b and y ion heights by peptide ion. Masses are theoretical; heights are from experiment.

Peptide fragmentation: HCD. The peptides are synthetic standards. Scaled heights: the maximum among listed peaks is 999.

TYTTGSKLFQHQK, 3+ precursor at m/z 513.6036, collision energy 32
147.11,110 (y1);265.12,250 (b2)
275.17,50 (y2);366.17,30 (b3)
412.23,120 (y3);464.77,60 (y7^2)
536.80,220 (y9^2);540.29,60 (y4)
587.32,350 (y10^2);632.82,50 (b11^2)
637.85,999 (y11^2);687.36,170 (y5)
719.38,110 (y12^2);739.36,30 (b7)
800.44,130 (y6);1072.59,40 (y9)

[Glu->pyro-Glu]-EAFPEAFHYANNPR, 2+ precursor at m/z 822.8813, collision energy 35
175.12,190 (y1);183.08,10 (b2)
272.17,290 (y2);330.14,40 (b3)
386.21,90 (y3);427.20,140 (b4)
436.21,400 (y7^2);500.26,150 (y4)
509.75,100 (y8^2);545.26,140 (y9^2)
556.24,230 (b5);571.29,589 (y5)
609.79,70 (y10^2);627.28,120 (b6)
658.31,500 (y11^2);731.85,40 (y12^2)
734.36,999 (y6);774.35,20 (b7)
871.42,879 (y7);911.40,100 (b8)
1018.49,539 (y8);1074.47,40 (b9)
1089.52,360 (y9);1218.57,180 (y10)
1315.62,230 (y11);1373.59,20 (b12)

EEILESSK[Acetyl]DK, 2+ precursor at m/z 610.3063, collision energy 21
147.11,30 (y1);259.09,430 (b2)
262.14,70 (y2);372.18,280 (b3)
424.72,150 (y7^2);432.25,60 (y3)
481.26,220 (y8^2);485.26,100 (b4)
519.28,190 (y4);545.78,20 (y9^2)
606.31,949 (y5);614.30,80 (b5)
701.34,10 (b6);735.35,999 (y6)
848.44,829 (y7);961.52,340 (y8)
1073.50,10 (b9);1090.56,30 (y9)

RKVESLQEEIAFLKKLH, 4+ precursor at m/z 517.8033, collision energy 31
156.08,999 (y1);257.16,48 (b4^2)
263.18,32 (y4^2);269.16,145 (y2)
285.20,32 (b2);300.68,81 (b5^2)
319.72,81 (y5^2);357.22,210 (b6^2)
384.27,64 (b3);393.26,161 (y6^2)
397.26,161 (y3);421.25,129 (b7^2)
428.77,242 (y7^2);452.59,32 (y11^3)
485.32,226 (y8^2);513.31,467 (b4)
525.35,258 (y4);549.84,242 (y9^2)
600.35,242 (b5);606.83,177 (b10^2)
614.36,677 (y10^2);638.43,210 (y5)
642.35,403 (b11^2);678.39,387 (y11^2)
713.43,210 (b6);715.89,32 (b12^2)
734.93,64 (y12^2);778.45,64 (y13^2)
785.50,210 (y6);856.54,161 (y7)
969.62,48 (y8);1098.67,32 (y9)
1099.57,16 (b9)

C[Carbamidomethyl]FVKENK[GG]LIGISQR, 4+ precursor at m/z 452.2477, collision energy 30
175.12,140 (y1);195.61,50 (y3^2)
252.15,20 (y4^2);303.18,100 (y2)
308.11,150 (b2);378.53,10 (b8^3)
390.21,999 (y3);407.17,80 (b3)
435.23,10 (b10^3);503.29,130 (y4)
510.75,60 (b7^2);535.27,10 (b4)
560.32,709 (y5);567.29,60 (b8^2)
623.83,10 (b9^2);652.34,20 (b10^2)
664.31,30 (b5);673.40,100 (y6)
700.40,10 (y11^2);778.36,40 (b6)
786.48,10 (y7);1020.49,10 (b7)

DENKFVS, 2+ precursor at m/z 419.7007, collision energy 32
106.05,839 (y1);205.12,80 (y2)
245.08,420 (b2);359.12,220 (b3)
487.21,290 (b4);634.28,999 (b5)
733.35,100 (b6)

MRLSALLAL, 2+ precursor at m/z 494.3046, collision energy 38
132.10,380 (y1);203.14,280 (y2)
288.15,40 (b2);336.70,10 (b6^2)
488.26,20 (b4);559.30,330 (b5)
672.39,999 (b6);785.47,470 (b7)
856.51,130 (b8)

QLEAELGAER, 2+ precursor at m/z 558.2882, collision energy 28
175.12,110 (y1);242.15,210 (b2)
304.16,80 (y2);371.19,110 (b3)
373.20,10 (y7^2);375.20,90 (y3)
432.22,829 (y4);442.23,20 (b4)
545.30,789 (y5);571.27,30 (b5)
674.35,509 (y6);745.38,699 (y7)
874.43,999 (y8);987.51,110 (y9)

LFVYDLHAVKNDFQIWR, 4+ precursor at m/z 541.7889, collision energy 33
175.12,679 (y1);261.16,549 (b2)
361.20,500 (y2);471.92,180 (y11^3)
474.28,719 (y3);509.61,90 (y12^3)
553.79,220 (y8^2);602.34,839 (y4)
635.33,90 (y15^3);638.84,270 (y10^2)
707.37,759 (y11^2);708.37,160 (b12^2)
749.41,999 (y5);763.91,450 (y12^2)
821.43,519 (y13^2);864.44,430 (y6)
902.96,869 (y14^2);952.49,120 (y15^2)
978.48,889 (y7);1106.57,859 (y8)
1205.64,649 (y9);1276.68,699 (y10)
1413.74,50 (y11)

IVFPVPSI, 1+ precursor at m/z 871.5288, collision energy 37
132.10,10 (y1);213.16,430 (b2)
219.13,200 (y2);316.19,999 (y3)
360.23,60 (b3);415.26,30 (y4)
457.28,100 (b4);512.31,10 (y5)

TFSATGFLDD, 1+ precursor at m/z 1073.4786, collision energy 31
249.07,435 (y2);249.12,999 (b2)
336.16,628 (b3);362.16,644 (y3)
407.19,451 (b4);508.24,274 (b5)
509.22,370 (y4);565.26,210 (b6)
667.29,306 (y6)

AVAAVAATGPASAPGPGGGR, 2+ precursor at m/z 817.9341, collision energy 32
171.11,140 (b2);175.12,90 (y1)
242.15,539 (b3);313.19,779 (b4)
412.26,210 (b5);443.24,60 (y5)
483.29,180 (b6);500.26,40 (y6)
554.33,110 (b7);597.31,659 (y7)
668.35,130 (y8);755.38,190 (y9)
923.47,999 (y11);980.49,999 (y12)
1081.54,669 (y13);1152.58,559 (y14)
1223.61,699 (y15);1322.68,130 (y16)
1393.72,50 (y17)